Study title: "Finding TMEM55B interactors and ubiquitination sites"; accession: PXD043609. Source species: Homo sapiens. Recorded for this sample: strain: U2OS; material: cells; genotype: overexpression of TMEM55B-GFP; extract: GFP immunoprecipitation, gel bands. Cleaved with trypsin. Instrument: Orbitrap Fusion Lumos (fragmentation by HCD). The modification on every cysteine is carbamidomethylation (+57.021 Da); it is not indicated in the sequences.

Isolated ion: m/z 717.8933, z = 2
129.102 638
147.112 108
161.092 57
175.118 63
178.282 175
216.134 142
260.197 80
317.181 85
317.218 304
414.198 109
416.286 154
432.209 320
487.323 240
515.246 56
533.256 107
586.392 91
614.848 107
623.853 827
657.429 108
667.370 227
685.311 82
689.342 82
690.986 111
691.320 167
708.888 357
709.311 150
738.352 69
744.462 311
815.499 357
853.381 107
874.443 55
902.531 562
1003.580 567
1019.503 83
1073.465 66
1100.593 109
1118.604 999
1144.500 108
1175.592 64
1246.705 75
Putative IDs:
- TSKDTSASAVAVGLK	secure
PTMs: none
Theoretical neutral mass: 1433.7726 Da
Precursor mass error: -0.4 ppm
Intensity explained: 87%
Bonds covered: 14 of 14
Organism: Homo sapiens
Neutral mass: 1433.772 Da
Assignments:
y12	1118.60
y13(2+)	623.85
y1-H2O	129.10
y11	1003.58
y10	902.53
p-H2O(2+)	708.89
y9	815.50
b4	432.21
y8	744.46
y3	317.22
y5	487.32
y14(2+)	667.37
b7	691.32
y4	416.29
internal SK	216.13
y12-H2O	1100.59
b4-H2O	414.20
y1	147.11
y7	657.43
b5	533.26
y13-H2O(2+)	614.85
y6	586.39
b3	317.18
b11	1019.50
y2	260.20
y13	1246.71
b13	1175.59
a2	161.09
b5-H2O	515.25